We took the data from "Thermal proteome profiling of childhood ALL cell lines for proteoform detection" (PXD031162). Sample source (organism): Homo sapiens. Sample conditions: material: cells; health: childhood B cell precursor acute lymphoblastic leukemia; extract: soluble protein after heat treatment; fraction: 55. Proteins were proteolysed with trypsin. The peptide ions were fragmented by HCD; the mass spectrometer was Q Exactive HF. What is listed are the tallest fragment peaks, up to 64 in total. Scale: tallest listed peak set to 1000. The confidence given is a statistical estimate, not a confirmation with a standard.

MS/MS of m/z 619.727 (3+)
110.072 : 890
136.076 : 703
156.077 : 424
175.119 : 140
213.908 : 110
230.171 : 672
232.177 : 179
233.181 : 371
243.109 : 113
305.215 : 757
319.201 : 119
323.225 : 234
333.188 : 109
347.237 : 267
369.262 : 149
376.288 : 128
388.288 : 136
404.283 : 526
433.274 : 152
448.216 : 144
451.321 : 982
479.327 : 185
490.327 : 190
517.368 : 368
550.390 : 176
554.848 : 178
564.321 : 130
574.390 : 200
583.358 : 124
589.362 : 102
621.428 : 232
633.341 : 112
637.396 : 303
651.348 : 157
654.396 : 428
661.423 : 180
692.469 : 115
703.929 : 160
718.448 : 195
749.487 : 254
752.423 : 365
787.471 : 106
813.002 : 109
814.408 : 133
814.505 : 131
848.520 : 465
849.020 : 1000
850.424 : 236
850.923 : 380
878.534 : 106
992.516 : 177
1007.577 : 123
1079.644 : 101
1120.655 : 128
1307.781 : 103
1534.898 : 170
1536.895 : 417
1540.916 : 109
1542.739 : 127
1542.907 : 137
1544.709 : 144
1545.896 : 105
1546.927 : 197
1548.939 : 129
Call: (+304.21)-K(+304.21)LEEGAAVK(+304.21), probability 99%
Elemental formula: C65[13C]21H148N14[15N]6O23
Calculated monoisotopic mass: 1856.1553 Da
Share of listed intensity explained: 26%
Cleavages seen: 8 of 8
Protein: CapZ-interacting protein (RCSD1, Q6JBY9)
Residues: 338-346
Organism: Homo sapiens
Neutral mass: 1856.159 Da
Order taken from the database: none
Annotated peaks:
110.072 : 890 ?
136.076 : 703 ?
156.077 : 424 ?
175.119 : 140 ?
213.908 : 110 ?
230.171 : 672 ?
232.177 : 179 ?
233.181 : 371 ?
243.109 : 113 ?
305.215 : 757 tag ion
319.201 : 119 ?
323.225 : 234 ?
333.188 : 109 ?
347.237 : 267 ?
369.262 : 149 b1++
376.288 : 128 ?
388.288 : 136 ?
404.283 : 526 ?
433.274 : 152 ?
448.216 : 144 ?
451.321 : 982 y1
479.327 : 185 ?
490.327 : 190 b3++
517.368 : 368 ?
550.390 : 176 y2
554.848 : 178 b4++
564.321 : 130 ?
574.390 : 200 ?
583.358 : 124 b5++
589.362 : 102 ?
621.428 : 232 y3
633.341 : 112 ?
637.396 : 303 ?
651.348 : 157 ?
654.396 : 428 b7++
661.423 : 180 ?
692.469 : 115 y4
703.929 : 160 b8++
718.448 : 195 ?
749.487 : 254 y5
752.423 : 365 ?
787.471 : 106 ?
813.002 : 109 ?
814.408 : 133 ?
814.505 : 131 ?
848.520 : 465 ?
849.020 : 1000 ?
850.424 : 236 ?
850.923 : 380 ?
878.534 : 106 y6
992.516 : 177 ?
1007.577 : 123 y7
1079.644 : 101 ?
1120.655 : 128 y8
1307.781 : 103 b7
1534.898 : 170 ?
1536.895 : 417 ?
1540.916 : 109 ?
1542.739 : 127 ?
1542.907 : 137 ?
1544.709 : 144 ?
1545.896 : 105 ?
1546.927 : 197 ?
1548.939 : 129 ?